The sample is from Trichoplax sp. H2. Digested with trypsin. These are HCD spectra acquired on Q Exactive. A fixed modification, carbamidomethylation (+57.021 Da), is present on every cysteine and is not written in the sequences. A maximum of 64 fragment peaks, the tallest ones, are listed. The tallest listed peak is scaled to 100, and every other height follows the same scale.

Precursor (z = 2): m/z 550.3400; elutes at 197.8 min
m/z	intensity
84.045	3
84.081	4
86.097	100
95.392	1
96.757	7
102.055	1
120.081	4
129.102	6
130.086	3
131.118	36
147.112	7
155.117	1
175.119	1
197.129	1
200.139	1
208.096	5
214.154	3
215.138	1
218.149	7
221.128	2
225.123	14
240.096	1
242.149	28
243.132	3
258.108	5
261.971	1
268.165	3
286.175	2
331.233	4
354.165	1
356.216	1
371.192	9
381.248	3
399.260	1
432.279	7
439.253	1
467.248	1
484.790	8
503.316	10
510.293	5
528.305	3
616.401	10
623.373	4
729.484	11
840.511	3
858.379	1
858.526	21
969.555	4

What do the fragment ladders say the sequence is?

Precursor m/z 550.3400, charge 2+, neutral mass 1098.665 Da.

y ladder (C-terminus first), start = water + proton (19.018):
y1 147.112: +128.094 = K
y2 218.149: +71.037 = A
y3 331.233: +113.084 = L/I
y4 432.279: +101.046 = T
y5 503.316: +71.037 = A
y6 616.401: +113.085 = L/I
y7 729.484: +113.083 = L/I
y8 858.526: +129.042 = E
What is left from the last y ion to MH+: 241.15 = a gap that fits L/I + Q (order open)

b ions read from the N-terminal end; the starting point is a proton (1.007):
b2 242.149: +241.142 = a gap that fits L/I + Q (order open)
b3 371.192: +129.043 = E

That gives [gap 241.142]ELLATLAK; these steps do not settle the rest. I and L are not distinguished.

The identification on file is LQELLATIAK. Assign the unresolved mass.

241.142 = LQ (calculated 241.143)
The peptide's calculated mass is 1098.665 Da.

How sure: near certain, 99%
Fragment annotation:
y1 +K: 147.112
y2 +A: 218.149
y3 +I: 331.233
y4 +T: 432.279
y5 +A: 503.316
y6 +L: 616.401
y7 +L: 729.484
y8 +E: 858.526
b2 +LQ: 242.149
b3 +E: 371.192
y1-H2O: 129.102
y1-NH3: 130.086
y2-H2O: 200.139
y8-H2O: 840.511
y9-NH3: 969.555
y9-H2O++: 484.790
b2-NH3: 225.123
b3-NH3: 354.165
b4-NH3: 467.248
a2: 214.154
int. TI-H2O: 197.129
int. TI: 215.138
int. QE-H2O: 240.096
int. EL: 243.132
int. QE: 258.108
int. LAT-H2O: 268.165
int. LAT: 286.175
int. ELL: 356.216
int. LLAT: 399.260
imm. E-H2O: 84.045
imm. K-NH3: 84.081
imm. L/I: 86.097
imm. E: 102.055